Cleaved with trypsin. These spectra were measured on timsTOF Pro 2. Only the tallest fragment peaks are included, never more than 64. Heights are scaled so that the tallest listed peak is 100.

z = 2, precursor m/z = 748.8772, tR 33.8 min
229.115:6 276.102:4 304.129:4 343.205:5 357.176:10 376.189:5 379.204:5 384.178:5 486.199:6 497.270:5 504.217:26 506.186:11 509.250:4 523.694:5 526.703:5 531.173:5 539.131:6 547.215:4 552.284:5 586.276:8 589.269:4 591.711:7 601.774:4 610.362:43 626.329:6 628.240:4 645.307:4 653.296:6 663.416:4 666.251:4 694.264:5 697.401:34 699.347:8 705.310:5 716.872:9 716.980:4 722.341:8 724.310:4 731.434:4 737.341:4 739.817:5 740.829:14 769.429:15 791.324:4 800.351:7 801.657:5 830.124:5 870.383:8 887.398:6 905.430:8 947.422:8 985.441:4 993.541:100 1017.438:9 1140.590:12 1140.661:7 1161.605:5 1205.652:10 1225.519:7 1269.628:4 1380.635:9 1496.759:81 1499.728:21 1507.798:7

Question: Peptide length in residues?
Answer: 14 residues long.

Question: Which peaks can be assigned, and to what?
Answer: 993.541 y10, 610.362 y6, 697.401 y7, 504.217 b4, 1140.590 y11, 357.176 b3, 1380.635 y13-NH3, 699.347 y13++, 870.383 b8-NH3, 800.351 b7, 887.398 b8, 229.115 b2, 486.199 b4-H2O, 343.205 y3, 497.270 y10++, 276.102 int(QM[+15.9949])

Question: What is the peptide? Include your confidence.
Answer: VEQM[+15.9949]PQASPGLAPR (confidence 99%)

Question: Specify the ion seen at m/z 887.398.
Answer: The ion b8 accounts for m/z 887.398: the first 8 residues (VEQMPQAS), charge 1+.

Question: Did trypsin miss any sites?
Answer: None.

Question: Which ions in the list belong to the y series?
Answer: y3, y6, y7, y10, y11 and y13.

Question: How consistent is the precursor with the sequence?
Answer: The error is -3.6 ppm relative to the theoretical m/z of 748.8799.